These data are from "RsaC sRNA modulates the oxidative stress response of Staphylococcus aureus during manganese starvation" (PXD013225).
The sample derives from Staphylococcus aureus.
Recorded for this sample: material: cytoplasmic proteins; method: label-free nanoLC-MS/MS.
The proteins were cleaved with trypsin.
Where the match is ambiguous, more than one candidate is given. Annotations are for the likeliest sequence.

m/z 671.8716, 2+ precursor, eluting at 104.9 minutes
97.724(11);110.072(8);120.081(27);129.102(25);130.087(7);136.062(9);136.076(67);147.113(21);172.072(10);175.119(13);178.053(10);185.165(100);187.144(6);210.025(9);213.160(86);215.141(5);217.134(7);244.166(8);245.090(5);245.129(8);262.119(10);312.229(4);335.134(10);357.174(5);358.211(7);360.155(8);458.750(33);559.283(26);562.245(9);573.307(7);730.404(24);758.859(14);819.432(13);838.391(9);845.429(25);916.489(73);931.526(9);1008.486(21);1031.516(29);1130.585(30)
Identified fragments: y(1) (147.113) | y(2) (244.166) | y(3) (358.211) | y(5) (559.283) | y(7) (819.432) | y(8) (916.489) | y(8)²⁺ (458.750) | y(9) (1031.516) | y(10) (1130.585) | b(2) (213.160) | b(3) (312.229) | y(1)-H2O (129.102) | y(1)-NH3 (130.087) | a(2) (185.165) | int PF-CO (217.134) | int PF (245.129) | int DPF (360.155) | F immonium (120.081)
Best hit: VIVDPFISNNPK, probability 99%
Modifications: none
Chemical formula: C62H99N15O18
Monoisotopic mass: 1341.7293 Da
Precursor error: -0.4 ppm
Bonds covered: 8 of 11
Organism: Staphylococcus aureus